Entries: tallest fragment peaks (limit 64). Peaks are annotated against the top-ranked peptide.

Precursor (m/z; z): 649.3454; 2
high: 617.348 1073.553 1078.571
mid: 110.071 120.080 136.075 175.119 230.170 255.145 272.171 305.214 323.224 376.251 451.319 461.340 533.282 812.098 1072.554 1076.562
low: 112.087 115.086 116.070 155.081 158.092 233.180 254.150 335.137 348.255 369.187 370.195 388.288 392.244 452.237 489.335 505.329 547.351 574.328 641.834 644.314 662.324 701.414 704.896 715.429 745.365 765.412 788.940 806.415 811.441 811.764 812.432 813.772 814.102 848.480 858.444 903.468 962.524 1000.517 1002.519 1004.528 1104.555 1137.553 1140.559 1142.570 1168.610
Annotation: 112.087 = R-NH3 immonium, 120.080 = F immonium, 158.092 = y1-NH3, 175.119 = y1, 255.145 = y2-NH3, 272.171 = y2, 305.214 = cleaved tag, 348.255 = a1, 369.187 = y3-NH3, 376.251 = b1, 461.340 = a2, 489.335 = b2, 533.282 = y4, 617.348 = precursor-CH4SO 2+, 644.314 = y5-H2O, 662.324 = y5, 701.414 = b4-CH4SO, 745.365 = y6-CH4SO, 765.412 = b4, 848.480 = b5-CH4SO, 858.444 = y7-CH4SO, 962.524 = b6-CH4SO
Interpretation: (tmtpro)-AIM(ox)EFNPR
Assignment confidence: 0.99
Elemental formula: C51[13C]7H93N13[15N]2O16S; Theoretical neutral mass: 1296.6821 Da; Mass error: -4.5 ppm; Explained intensity: 42%; Cleavages seen: 6 of 7; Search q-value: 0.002; Source protein: Integrin alpha-M (ITGAM, P11215); Position in protein: 622-629; Taxon: Homo sapiens; Precursor neutral mass: 1296.676 Da; Order taken from the database: F5-N6

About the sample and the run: The sample originates from Homo sapiens. Digestion was done with trypsin. Measured on Orbitrap Exploris 480 (HCD).